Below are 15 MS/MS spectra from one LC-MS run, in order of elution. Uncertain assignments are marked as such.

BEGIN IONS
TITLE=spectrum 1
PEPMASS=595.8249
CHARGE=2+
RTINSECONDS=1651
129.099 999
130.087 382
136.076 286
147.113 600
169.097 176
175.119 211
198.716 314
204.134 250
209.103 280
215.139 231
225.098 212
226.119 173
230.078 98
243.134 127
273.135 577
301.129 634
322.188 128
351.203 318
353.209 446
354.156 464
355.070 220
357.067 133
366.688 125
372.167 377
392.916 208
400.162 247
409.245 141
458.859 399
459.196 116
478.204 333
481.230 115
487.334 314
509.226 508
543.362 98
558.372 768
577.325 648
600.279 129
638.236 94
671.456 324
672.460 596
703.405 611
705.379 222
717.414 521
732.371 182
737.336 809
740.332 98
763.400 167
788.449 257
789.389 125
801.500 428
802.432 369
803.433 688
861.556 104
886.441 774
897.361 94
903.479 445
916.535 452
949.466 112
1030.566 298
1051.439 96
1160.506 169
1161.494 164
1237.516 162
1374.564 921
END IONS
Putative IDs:
1. ASNDELAAIRK via the M+3 peak: 0.65
2. ASN[+0.9840]DELAAIRK via the M+2 peak: 0.05
The 1 Da shift has two readings: isotope or deamidation.
Assignments, taking the likeliest candidate: 130.087 -> y1-NH3, 147.113 -> y1, 487.334 -> y4, 558.372 -> y5, 671.456 -> y6, 672.460 -> y6 M+1

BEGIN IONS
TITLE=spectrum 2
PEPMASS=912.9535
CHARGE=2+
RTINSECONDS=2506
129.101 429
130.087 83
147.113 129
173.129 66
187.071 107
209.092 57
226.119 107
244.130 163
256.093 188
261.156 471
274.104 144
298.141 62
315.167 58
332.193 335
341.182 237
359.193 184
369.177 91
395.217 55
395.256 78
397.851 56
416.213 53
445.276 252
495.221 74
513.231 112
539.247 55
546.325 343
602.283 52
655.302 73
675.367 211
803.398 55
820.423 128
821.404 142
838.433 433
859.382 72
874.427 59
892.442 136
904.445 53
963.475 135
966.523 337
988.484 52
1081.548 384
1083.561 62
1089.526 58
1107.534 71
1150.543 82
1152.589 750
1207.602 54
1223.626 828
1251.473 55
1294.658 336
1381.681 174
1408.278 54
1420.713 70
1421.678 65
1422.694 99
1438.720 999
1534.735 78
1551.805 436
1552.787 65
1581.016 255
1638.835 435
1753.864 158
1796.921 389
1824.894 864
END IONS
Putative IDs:
1. AN[+0.9840]SLGSAAADKYETLANK: 0.98
Calculated monoisotopic mass: 1823.8901 Da | Mass error: +1.3 ppm
Assignments: 129.101 -> y1-H2O, 130.087 -> y1-NH3, 147.113 -> y1, 187.071 -> b2, 244.130 -> y2-NH3, 256.093 -> b3-H2O, 261.156 -> y2, 274.104 -> b3, 315.167 -> y3-NH3, 332.193 -> y3, 369.177 -> b4-H2O, 445.276 -> y4, 513.231 -> b6-H2O, 546.325 -> y5, 602.283 -> b7, 655.302 -> b8-H2O, 675.367 -> y6, 820.423 -> y7-H2O, 821.404 -> y7-NH3, 838.433 -> y7, 859.382 -> b10, 904.445 -> p-NH3^2+, 966.523 -> y8, 1081.548 -> y9, 1150.543 -> b12, 1152.589 -> y10, 1223.626 -> y11, 1294.658 -> y12, 1381.681 -> y13, 1420.713 -> y14-H2O, 1421.678 -> y14-NH3, 1438.720 -> y14, 1551.805 -> y15, 1638.835 -> y16, 1753.864 -> y17, 1824.894 -> p

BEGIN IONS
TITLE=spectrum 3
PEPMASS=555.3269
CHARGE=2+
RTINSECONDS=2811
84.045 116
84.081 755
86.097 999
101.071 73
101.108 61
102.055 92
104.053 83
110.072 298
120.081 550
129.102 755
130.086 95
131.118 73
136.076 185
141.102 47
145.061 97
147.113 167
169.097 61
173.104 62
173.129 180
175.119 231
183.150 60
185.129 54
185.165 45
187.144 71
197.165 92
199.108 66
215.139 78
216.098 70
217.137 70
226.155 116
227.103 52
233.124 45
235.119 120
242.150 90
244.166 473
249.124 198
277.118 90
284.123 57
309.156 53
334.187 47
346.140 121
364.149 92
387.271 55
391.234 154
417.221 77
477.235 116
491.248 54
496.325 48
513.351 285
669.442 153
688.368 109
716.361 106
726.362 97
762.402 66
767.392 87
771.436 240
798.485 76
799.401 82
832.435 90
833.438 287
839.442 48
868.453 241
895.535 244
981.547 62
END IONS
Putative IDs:
1. KIDTFIFPK via the M+1 peak: 0.50
Assignments: 84.081 -> imm K-NH3, 86.097 -> imm L/I, 101.108 -> a1, 120.081 -> imm F, 129.102 -> y1-H2O, 130.086 -> y1-NH3, 147.113 -> y1, 226.155 -> y2-H2O, 244.166 -> y2, 346.140 -> DTF-H2O internal, 364.149 -> DTF internal, 391.234 -> y3, 477.235 -> IDTF internal

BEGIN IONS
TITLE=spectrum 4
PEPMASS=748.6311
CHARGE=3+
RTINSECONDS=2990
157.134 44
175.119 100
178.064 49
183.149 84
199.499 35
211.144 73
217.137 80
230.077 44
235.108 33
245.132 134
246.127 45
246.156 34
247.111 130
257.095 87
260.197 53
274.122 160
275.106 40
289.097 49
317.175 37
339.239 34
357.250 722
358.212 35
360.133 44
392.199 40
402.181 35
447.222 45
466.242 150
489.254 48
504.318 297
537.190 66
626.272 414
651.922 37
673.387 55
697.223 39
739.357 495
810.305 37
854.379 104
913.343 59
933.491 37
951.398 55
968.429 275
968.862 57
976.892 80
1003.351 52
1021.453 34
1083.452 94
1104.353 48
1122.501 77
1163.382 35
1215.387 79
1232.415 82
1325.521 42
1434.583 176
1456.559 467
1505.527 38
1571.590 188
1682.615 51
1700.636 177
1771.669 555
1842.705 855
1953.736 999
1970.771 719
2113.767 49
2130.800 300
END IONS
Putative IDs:
1. LC[+57.0215]QAAEDMGYDNDIC[+57.0215]GYAR with a sodium ion in place of a proton (+21.982 Da) (unlocalised): 0.90
Assignments: 175.119 -> y1, 230.077 -> DN internal, 235.108 -> YA internal, 246.127 -> a2, 246.156 -> y2, 274.122 -> b2, 289.097 -> C[+57.0215]Q internal, 360.133 -> C[+57.0215]QA internal, 402.181 -> b3, 466.242 -> y4, 626.272 -> y5, 739.357 -> y6, 810.305 -> b7, 854.379 -> y7, 913.343 -> y16-NH3^2+, 951.398 -> y8-NH3, 968.429 -> y8, 1083.452 -> y9, 1434.583 -> y12, 1505.527 -> b13, 1571.590 -> y13, 1682.615 -> y14-H2O, 1700.636 -> y14, 1771.669 -> y15, 1842.705 -> y16, 1953.736 -> y17-NH3, 1970.771 -> y17, 2113.767 -> y18-NH3, 2130.800 -> y18

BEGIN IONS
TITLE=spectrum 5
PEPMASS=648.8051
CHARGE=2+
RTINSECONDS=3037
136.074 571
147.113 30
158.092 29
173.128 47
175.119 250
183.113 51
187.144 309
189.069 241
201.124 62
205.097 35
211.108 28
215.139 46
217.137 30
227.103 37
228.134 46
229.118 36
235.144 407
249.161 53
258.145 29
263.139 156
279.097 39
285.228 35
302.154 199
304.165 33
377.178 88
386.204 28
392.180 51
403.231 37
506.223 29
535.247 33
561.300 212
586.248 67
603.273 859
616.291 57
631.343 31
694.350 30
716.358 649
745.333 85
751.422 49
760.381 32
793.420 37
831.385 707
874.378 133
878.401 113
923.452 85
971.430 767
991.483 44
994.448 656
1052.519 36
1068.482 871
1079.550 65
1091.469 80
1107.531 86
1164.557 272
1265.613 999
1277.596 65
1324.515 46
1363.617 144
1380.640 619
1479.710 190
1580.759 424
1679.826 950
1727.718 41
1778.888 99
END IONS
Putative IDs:
1. MGLYDLPESDR via the M+1 peak: 0.99
Calculated monoisotopic mass: 1294.5864 Da
Assignments: 136.074 -> imm Y, 158.092 -> y1-NH3, 175.119 -> y1, 189.069 -> b2, 302.154 -> b3, 377.178 -> y3, 392.180 -> LYD internal, 506.223 -> y4, 586.248 -> y5-NH3, 603.273 -> y5, 716.358 -> y6, 831.385 -> y7, 994.448 -> y8, 1107.531 -> y9, 1164.557 -> y10

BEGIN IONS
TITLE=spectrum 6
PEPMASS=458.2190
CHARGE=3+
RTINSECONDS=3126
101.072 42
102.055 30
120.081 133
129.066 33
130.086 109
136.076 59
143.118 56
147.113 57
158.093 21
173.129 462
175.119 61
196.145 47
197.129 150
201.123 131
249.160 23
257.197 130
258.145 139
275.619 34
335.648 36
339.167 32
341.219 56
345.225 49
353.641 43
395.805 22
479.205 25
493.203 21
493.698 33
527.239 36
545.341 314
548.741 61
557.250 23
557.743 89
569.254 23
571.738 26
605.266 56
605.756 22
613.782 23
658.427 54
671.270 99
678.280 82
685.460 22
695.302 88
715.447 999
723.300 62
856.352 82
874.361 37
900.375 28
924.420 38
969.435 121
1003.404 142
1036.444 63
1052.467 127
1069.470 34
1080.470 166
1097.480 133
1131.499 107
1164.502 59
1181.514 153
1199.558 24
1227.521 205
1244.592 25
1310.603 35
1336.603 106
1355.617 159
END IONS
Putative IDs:
1. QLNVTEVFQEK with a calcium ion in place of two protons (+37.947 Da) (unlocalised): 0.90
Assignments: 101.072 -> a1, 102.055 -> imm E, 120.081 -> imm F, 130.086 -> y1-NH3, 147.113 -> y1, 258.145 -> y2-H2O, 339.167 -> b3-NH3, 557.250 -> y9-H2O^2+, 557.743 -> y9-NH3^2+, 695.302 -> a6, 723.300 -> b6, 900.375 -> y7-H2O, 969.435 -> b8, 1080.470 -> b9-NH3, 1131.499 -> y9, 1244.592 -> y10

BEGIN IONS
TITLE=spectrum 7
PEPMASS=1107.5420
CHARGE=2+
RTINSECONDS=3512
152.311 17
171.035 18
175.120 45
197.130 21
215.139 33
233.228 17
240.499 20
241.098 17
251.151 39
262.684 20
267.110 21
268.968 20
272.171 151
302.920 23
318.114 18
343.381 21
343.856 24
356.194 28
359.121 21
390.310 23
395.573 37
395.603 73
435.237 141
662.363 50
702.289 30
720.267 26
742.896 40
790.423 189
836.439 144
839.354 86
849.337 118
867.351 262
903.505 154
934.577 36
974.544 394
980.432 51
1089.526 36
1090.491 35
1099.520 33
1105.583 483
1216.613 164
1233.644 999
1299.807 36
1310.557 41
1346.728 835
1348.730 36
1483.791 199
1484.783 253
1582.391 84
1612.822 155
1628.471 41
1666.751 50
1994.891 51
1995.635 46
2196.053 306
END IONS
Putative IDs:
1. EIDNEEHLQMAIQNIYPR via the M+1 peak: 0.99
Calculated monoisotopic mass: 2212.0583 Da
Assignments: 175.120 -> y1, 215.139 -> a2, 251.151 -> HL internal, 267.110 -> EH internal, 272.171 -> y2, 356.194 -> IQN internal, 359.121 -> DNE internal, 435.237 -> y3, 662.363 -> y5, 790.423 -> y6, 839.354 -> a7, 849.337 -> b7-H2O, 867.351 -> b7, 903.505 -> y7, 974.544 -> y8, 980.432 -> b8, 1090.491 -> b9-H2O, 1105.583 -> y9, 1216.613 -> y10-NH3, 1233.644 -> y10, 1310.557 -> b11, 1346.728 -> y11, 1483.791 -> y12, 1484.783 -> y12 M+1, 1612.822 -> y13

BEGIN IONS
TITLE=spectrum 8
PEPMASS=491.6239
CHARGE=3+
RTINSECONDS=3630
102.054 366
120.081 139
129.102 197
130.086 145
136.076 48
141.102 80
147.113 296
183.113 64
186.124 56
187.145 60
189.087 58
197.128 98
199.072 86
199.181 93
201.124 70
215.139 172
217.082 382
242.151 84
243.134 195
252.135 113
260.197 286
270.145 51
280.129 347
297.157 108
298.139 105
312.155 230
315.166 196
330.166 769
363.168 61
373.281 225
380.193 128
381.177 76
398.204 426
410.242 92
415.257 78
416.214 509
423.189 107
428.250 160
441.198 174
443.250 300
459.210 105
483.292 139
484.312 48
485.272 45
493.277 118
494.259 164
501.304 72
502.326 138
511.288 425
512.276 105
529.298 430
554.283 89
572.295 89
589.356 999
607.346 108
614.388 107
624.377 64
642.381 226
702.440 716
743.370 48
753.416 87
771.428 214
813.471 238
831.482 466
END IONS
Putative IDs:
1. [+57.0215]-EKTILELSELIK: 0.70
2. EK[+57.0215]TILELSELIK: 0.05
Positional isomers that this scan does not fully resolve.
Assignments, taking the likeliest candidate: 102.054 -> imm E, 129.102 -> y1-H2O, 130.086 -> y1-NH3, 147.113 -> y1, 183.113 -> LS-H2O internal, 187.145 -> y3^2+, 189.087 -> SE-CO internal, 197.128 -> TI-H2O internal, 199.072 -> SE-H2O internal, 201.124 -> LS internal, 215.139 -> TI internal, 217.082 -> SE internal, 243.134 -> LE internal, 260.197 -> y2, 297.157 -> b2-H2O, 298.139 -> b2-NH3, 312.155 -> ELS-H2O internal, 315.166 -> b2, 330.166 -> ELS internal, 373.281 -> y3, 398.204 -> b3-H2O, 416.214 -> b3, 443.250 -> LELS internal, 459.210 -> ELSE internal, 484.312 -> y4-H2O, 501.304 -> a4, 502.326 -> y4, 511.288 -> b4-H2O, 512.276 -> b4-NH3, 529.298 -> b4, 589.356 -> y5, 614.388 -> a5, 624.377 -> b5-H2O, 642.381 -> b5, 702.440 -> y6, 753.416 -> b6-H2O, 771.428 -> b6, 813.471 -> y7-H2O, 831.482 -> y7

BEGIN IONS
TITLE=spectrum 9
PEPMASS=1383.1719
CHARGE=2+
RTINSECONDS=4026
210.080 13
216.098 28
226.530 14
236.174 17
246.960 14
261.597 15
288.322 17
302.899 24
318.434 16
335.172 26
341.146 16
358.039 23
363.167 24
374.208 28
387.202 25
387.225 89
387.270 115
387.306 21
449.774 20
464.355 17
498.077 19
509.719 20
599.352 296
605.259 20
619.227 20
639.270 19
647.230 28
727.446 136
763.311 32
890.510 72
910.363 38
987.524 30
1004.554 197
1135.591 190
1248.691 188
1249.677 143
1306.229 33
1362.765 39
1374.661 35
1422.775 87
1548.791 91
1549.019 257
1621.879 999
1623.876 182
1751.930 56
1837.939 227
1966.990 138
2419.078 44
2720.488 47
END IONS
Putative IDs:
1. SGAFSSGGFESEPYILMNYKPDVIR via the M+1 peak: 0.99
Calculated monoisotopic mass: 2763.3214 Da
Assignments: 216.098 -> b3, 335.172 -> a4, 363.167 -> b4, 374.208 -> PYI internal, 387.270 -> y3, 599.352 -> y5, 727.446 -> y6, 890.510 -> y7, 987.524 -> y8-NH3, 1004.554 -> y8, 1135.591 -> y9, 1621.879 -> y13, 1837.939 -> y15, 1966.990 -> y16

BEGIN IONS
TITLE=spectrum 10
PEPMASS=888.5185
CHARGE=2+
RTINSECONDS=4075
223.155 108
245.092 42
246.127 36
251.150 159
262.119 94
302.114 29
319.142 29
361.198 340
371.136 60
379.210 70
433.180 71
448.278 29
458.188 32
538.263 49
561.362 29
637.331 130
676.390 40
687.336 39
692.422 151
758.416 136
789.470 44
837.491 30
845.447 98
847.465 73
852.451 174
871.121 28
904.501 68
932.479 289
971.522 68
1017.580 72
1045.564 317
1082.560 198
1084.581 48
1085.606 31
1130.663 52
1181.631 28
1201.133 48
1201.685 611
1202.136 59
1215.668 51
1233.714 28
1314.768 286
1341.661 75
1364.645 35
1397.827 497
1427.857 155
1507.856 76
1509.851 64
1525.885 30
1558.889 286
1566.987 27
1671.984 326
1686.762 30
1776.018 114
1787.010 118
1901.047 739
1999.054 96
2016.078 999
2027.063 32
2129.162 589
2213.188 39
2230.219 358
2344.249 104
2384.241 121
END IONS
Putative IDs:
1. HLQPGLLLDLDITSIK: 0.50
2. HLQPGLLLDIDITSIK: 0.50
I/L variants: identical fragment masses.
Assignments, taking the likeliest candidate: 223.155 -> a2, 251.150 -> b2, 361.198 -> b3-H2O, 379.210 -> b3, 448.278 -> y4, 561.362 -> y5, 676.390 -> y6, 789.470 -> y7, 904.501 -> y8, 1017.580 -> y9, 1130.663 -> y10, 1215.668 -> b11, 1397.827 -> y13, 1525.885 -> y14, 1776.018 -> p

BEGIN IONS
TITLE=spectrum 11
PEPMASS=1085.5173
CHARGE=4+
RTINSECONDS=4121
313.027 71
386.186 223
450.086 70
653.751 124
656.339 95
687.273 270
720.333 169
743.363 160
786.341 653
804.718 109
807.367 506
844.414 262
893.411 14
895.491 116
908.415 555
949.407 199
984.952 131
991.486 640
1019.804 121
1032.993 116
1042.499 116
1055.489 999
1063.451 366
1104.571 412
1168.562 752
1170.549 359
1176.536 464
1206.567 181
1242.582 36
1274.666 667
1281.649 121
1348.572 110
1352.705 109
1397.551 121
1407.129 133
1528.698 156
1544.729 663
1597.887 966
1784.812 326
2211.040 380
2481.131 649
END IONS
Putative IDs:
1. AHADEYVYNLYTDKTPSIEQAASEDTAAILFTSGTM[+15.9949]GNPK via the M+3 peak: 0.65
2. AHADEYVYNLYTDKTPSIEQ[+0.9840]AASEDTAAILFTSGTM[+15.9949]GNPK via the M+2 peak: 0.25
The 1 Da shift has two readings: isotope or deamidation.
Assignments, taking the likeliest candidate: 656.339 -> y7-CH4SO, 687.273 -> b6, 720.333 -> y7, 743.363 -> y8-CH4SO, 786.341 -> b7, 807.367 -> y8, 844.414 -> y9-CH4SO, 908.415 -> y9, 949.407 -> b8, 984.952 -> b17^2+, 991.486 -> y10-CH4SO, 1032.993 -> b18-NH3^2+, 1055.489 -> y10, 1063.451 -> b9, 1104.571 -> y11-CH4SO, 1168.562 -> y11, 1176.536 -> b10, 1281.649 -> y12, 1352.705 -> y13, 1784.812 -> b15, 2211.040 -> b19, 2481.131 -> b22

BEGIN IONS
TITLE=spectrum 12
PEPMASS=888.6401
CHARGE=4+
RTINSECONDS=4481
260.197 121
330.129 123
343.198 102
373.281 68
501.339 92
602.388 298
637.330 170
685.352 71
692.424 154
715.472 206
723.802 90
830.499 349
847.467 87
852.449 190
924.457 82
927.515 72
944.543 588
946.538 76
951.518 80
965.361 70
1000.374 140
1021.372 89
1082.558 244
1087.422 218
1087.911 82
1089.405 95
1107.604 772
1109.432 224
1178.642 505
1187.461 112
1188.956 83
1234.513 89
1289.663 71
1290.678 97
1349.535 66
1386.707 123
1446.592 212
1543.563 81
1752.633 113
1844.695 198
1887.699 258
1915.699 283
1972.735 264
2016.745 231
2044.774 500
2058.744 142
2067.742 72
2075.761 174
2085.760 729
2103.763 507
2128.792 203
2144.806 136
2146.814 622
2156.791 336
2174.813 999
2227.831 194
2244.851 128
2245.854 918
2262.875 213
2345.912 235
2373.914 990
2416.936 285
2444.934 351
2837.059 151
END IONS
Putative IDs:
1. AEEAENSAQYEQSYGGYTSAAQAYNDLTQIIK and a calcium ion in place of two protons (+37.947 Da), position not fixed by the fragments: 0.90
Assignments: 260.197 -> y2, 330.129 -> b3, 343.198 -> LTQ internal, 373.281 -> y3, 501.339 -> y4, 602.388 -> y5, 715.472 -> y6, 830.499 -> y7, 927.515 -> y8-NH3, 944.543 -> y8, 1107.604 -> y9, 1178.642 -> y10, 1752.633 -> b16, 1887.699 -> a17, 1915.699 -> b17, 2016.745 -> b18, 2085.760 -> b19-H2O, 2103.763 -> b19, 2146.814 -> a20, 2156.791 -> b20-H2O, 2174.813 -> b20, 2227.831 -> b21-H2O, 2245.854 -> b21, 2345.912 -> a22, 2373.914 -> b22, 2416.936 -> a23, 2444.934 -> b23, 2837.059 -> b26

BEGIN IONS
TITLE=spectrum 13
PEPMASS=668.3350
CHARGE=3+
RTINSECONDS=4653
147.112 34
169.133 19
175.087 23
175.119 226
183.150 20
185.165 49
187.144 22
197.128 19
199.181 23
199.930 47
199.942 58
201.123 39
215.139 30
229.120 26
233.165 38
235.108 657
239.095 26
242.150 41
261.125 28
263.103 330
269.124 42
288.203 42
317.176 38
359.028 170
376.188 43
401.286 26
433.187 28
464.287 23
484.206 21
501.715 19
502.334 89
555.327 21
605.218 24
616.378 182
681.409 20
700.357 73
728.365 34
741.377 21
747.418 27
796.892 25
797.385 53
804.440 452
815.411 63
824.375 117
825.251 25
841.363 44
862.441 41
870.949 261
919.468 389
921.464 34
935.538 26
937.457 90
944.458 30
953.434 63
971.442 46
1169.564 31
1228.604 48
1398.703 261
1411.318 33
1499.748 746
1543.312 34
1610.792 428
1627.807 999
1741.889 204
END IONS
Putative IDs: unknown

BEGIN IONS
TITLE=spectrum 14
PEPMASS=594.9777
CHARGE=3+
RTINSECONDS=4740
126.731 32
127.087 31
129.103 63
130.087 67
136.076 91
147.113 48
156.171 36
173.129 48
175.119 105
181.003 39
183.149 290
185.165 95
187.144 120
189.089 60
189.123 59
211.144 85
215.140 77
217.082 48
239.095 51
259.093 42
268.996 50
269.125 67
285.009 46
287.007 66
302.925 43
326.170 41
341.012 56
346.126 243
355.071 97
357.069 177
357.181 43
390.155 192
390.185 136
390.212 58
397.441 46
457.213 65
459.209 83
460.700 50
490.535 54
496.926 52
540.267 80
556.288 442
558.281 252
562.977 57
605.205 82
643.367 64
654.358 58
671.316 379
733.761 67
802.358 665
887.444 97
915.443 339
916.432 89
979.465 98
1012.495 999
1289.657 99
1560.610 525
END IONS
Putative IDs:
1. IVSEELVPLMDAFYR via the M+1 peak: 0.99
Calculated monoisotopic mass: 1780.9070 Da
Assignments: 136.076 -> imm Y, 175.119 -> y1, 183.149 -> PL-CO internal, 185.165 -> a2, 189.089 -> SE-CO internal, 211.144 -> PL internal, 217.082 -> SE internal, 259.093 -> EE internal, 346.126 -> SEE internal, 457.213 -> PLMD internal, 459.209 -> SEEL internal, 540.267 -> b5-H2O, 556.288 -> y4, 558.281 -> b5, 671.316 -> y5, 802.358 -> y6, 915.443 -> y7, 1012.495 -> y8

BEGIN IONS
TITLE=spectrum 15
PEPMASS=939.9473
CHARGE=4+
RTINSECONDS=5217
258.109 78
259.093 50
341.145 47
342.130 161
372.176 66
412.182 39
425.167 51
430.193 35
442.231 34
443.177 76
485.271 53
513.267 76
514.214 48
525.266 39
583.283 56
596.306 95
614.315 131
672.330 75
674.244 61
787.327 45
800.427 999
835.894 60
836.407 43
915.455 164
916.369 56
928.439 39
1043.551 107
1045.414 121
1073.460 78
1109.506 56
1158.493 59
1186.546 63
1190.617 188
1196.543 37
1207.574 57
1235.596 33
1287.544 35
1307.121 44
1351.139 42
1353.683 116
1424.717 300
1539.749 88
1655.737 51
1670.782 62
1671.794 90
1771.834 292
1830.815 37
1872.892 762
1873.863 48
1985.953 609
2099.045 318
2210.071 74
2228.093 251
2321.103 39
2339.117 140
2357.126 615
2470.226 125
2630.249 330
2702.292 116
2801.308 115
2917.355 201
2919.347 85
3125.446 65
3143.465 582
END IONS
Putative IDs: no peptide assigned

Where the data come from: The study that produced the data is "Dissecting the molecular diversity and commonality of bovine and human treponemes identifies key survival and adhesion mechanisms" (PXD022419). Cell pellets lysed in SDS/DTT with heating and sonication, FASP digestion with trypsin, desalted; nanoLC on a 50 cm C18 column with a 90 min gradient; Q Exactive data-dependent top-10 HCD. Sample conditions: organism: Treponema phagedenis; material: cell pellet. Proteins were cut into peptides with trypsin. MS instrument: Q Exactive.